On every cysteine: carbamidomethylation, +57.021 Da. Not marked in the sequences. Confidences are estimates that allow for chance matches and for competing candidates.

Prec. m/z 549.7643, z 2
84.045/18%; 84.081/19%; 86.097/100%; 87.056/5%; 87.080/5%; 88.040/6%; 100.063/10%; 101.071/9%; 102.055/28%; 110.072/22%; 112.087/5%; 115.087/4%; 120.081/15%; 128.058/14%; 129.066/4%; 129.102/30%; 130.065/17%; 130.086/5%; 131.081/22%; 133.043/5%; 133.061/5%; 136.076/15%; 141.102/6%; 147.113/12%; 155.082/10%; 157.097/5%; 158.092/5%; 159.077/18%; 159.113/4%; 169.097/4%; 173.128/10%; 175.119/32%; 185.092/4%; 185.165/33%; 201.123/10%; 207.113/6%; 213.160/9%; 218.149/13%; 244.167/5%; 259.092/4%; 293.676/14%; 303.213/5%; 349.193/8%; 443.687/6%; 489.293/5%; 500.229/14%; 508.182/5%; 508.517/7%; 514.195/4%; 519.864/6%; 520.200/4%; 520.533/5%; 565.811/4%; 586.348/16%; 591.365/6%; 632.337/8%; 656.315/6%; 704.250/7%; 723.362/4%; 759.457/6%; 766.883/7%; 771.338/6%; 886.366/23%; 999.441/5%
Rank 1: VLDDTNHER
Chance of being right: 99%
Formula: C44H71N15O18
Monoisotopic mass: 1097.5102 Da
Error: +3.5 ppm
Bond coverage: 5 of 8
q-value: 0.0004
Source protein: 2',3'-cyclic-nucleotide 3'-phosphodiesterase (Cnp, P16330)
Residues: 119-127
Taxon: Mus musculus
Observed mass: 1097.514 Da
Residues whose order the peaks leave open: T5-E8
Identified fragments: y1+ at 175.119; y5+ at 656.315; y6+ at 771.338; y7+ at 886.366; y7++ at 443.687; y8+ at 999.441; y8++ at 500.229; b2+ at 213.160; y1-NH3+ at 158.092; a2+ at 185.165; Imm-E-H2O at 84.045; Imm-L/I at 86.097; Imm-N at 87.056; Imm-D at 88.040; Imm-E at 102.055; Imm-H at 110.072; Imm-R-NH3 at 112.087

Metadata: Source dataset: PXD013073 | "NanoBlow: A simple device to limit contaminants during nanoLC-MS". Sample: Mus musculus. Digestion enzyme: trypsin. Instrument: Q Exactive; fragmentation: HCD.